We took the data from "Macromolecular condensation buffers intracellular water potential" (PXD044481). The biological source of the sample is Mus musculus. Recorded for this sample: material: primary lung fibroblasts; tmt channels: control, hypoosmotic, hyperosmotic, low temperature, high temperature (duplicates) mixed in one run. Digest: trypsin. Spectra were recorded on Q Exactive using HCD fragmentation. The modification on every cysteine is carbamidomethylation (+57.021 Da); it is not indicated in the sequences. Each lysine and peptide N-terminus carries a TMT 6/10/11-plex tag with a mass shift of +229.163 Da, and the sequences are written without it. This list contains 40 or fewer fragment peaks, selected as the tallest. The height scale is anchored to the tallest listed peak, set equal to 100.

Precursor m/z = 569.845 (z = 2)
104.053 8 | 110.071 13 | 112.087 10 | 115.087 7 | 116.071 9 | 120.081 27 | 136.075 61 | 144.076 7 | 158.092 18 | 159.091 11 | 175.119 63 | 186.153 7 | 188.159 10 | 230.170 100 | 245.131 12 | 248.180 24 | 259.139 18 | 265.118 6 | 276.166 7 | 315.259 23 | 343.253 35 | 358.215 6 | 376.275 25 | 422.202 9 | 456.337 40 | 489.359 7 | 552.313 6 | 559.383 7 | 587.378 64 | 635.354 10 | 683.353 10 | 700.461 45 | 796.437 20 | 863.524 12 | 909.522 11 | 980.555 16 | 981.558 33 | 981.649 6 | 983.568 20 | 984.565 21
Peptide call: LLMLYTR
Conf.: 99%
Elemental formula: C50[13C]4H92N11[15N]O12S; Calculated monoisotopic mass: 1137.6783 Da; Cleavages seen: 6 of 6; Species: Mus musculus; Neutral mass: 1137.675 Da; Residues whose order the peaks leave open: none
Explained peaks:
230.170 whole tag
587.378 b3+
175.119 y1+
136.075 Y immonium
700.461 b4+
456.337 b2+
343.253 b1+
315.259 a1+
796.437 y6+
158.092 y1-NH3+
259.139 y2-NH3+
863.524 b5+
245.131 internal-LM
683.353 y5+
112.087 R-NH3 immonium
422.202 y3-NH3+
104.053 M immonium
559.383 a3+
276.166 y2+
552.313 y4+
265.118 internal-YT
358.215 internal-LML